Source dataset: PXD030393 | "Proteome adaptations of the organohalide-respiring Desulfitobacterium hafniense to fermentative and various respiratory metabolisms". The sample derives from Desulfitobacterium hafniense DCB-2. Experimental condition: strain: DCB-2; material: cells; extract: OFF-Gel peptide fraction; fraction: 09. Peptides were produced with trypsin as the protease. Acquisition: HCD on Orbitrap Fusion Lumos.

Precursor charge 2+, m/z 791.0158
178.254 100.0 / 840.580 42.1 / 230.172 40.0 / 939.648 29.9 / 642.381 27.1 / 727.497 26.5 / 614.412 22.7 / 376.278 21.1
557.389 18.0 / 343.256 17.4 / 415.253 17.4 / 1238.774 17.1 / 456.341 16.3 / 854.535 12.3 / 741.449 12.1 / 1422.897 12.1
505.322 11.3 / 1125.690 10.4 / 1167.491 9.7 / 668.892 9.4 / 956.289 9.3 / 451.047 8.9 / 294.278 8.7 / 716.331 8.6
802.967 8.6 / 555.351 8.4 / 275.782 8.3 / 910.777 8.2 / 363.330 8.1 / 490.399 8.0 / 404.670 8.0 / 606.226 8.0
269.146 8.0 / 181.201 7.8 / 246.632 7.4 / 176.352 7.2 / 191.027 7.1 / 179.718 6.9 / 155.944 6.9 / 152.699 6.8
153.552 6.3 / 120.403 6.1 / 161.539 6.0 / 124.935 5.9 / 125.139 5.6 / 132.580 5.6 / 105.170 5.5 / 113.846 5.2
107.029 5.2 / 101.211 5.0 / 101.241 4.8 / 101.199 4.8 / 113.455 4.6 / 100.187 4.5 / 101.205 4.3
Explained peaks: 376.278 y1 +K[TMT6plex] | 505.322 y2 +E | 642.381 y3 +H | 741.449 y4 +V | 854.535 y5 +L | 1125.690 y8 +TGL | 1238.774 y9 +L | 343.256 b1 +[TMT6plex]-L | 456.341 b2 +L | 557.389 b3 +T | 614.412 b4 +G | 727.497 b5 +L | 840.580 b6 +L | 939.648 b7 +V | 230.172 intact tag
Interpretation: [TMT6plex]-LLTGLLVHEK[TMT6plex]
Match confidence: 99%
Next best: none
Elemental formula: C68[13C]8H131N15[15N]2O18
Error: +6.5 ppm
Share of listed intensity explained: 46%
Bonds covered: 9 of 9
Protein: Serine-type D-Ala-D-Ala carboxypeptidase (Dhaf_2716, B8FWD0)
Location: 120-129
Taxon: Desulfitobacterium hafniense
Order taken from the database: none